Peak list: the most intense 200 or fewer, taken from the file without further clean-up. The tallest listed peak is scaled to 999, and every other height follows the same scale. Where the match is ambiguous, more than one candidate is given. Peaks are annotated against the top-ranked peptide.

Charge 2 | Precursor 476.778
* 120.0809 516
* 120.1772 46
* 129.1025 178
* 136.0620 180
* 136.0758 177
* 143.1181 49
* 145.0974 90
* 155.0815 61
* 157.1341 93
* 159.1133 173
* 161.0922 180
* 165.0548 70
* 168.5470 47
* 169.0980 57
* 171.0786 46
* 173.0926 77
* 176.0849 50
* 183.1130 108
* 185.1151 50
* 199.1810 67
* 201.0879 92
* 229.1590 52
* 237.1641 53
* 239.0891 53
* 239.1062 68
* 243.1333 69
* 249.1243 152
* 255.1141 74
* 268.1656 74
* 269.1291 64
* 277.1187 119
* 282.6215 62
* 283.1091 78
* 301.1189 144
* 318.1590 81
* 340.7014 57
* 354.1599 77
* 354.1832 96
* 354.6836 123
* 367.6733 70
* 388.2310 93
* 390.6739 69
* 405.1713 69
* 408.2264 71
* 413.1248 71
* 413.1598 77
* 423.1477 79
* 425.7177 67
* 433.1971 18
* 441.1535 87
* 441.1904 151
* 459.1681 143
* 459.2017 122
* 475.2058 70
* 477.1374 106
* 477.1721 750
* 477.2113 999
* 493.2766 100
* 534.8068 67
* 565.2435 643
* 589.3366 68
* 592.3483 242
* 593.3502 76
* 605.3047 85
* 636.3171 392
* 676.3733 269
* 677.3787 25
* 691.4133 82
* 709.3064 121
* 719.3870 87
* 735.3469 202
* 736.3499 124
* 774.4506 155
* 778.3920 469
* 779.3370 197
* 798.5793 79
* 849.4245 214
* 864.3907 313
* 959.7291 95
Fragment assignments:
y2 +AA 161.09
b2 +GP 155.08
b3 +L 268.17
b6 +GPA 493.28
b7 +V 592.35
b8 +V 691.41
b9-18 774.45
b7+i 593.35
Match: GPLGPAVVTAA - strong
Modifications: none | Share of listed intensity explained: 9% | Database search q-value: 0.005 | Residues whose order the peaks leave open: G1-P2, G4-A6

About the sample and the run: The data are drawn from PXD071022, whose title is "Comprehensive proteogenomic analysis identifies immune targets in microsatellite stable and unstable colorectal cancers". The sample was sourced from Homo sapiens. Conditions of this sample: material: primary tumor tissue (large intestine); clinical group: mucinous adenocarcinoma; extract: HLA class I peptides (W6/32 immunoprecipitation). A protease was not used on the sample before the peptides were measured. Which instrument? Orbitrap Ascend.